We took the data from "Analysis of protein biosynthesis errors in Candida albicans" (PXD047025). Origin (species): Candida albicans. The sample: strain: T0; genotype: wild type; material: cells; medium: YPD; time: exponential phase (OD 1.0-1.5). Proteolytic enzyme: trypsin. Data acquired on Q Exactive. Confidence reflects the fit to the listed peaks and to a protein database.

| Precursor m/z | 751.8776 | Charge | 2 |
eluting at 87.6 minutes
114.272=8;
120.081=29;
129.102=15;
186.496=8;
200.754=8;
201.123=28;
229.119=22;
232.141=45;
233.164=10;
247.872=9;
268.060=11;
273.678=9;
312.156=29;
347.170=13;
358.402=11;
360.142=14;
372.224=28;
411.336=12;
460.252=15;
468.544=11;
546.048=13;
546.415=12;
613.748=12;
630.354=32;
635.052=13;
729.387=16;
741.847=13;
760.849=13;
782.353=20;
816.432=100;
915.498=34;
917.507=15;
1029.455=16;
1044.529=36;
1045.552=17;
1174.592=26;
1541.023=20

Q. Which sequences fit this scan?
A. DLTEEVWAVLDGR
Confidence: high
Lower-ranked matches: none in contention

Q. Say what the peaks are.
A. 816.432 -> y7, 232.141 -> y2, 1044.529 -> y9, 915.498 -> y8, 630.354 -> y6, 312.156 -> b3-H2O, 201.123 -> a2, 229.119 -> b2, 460.252 -> y4, 360.142 -> int(TEE), 347.170 -> y3

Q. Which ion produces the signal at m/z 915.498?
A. The ion y8 accounts for m/z 915.498: the last 8 residues (VWAVLDGR), charge 1+.

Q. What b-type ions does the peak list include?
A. b2.

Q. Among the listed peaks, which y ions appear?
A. y2, y3, y4, y6, y7, y8 and y9.

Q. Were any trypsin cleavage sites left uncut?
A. No missed sites.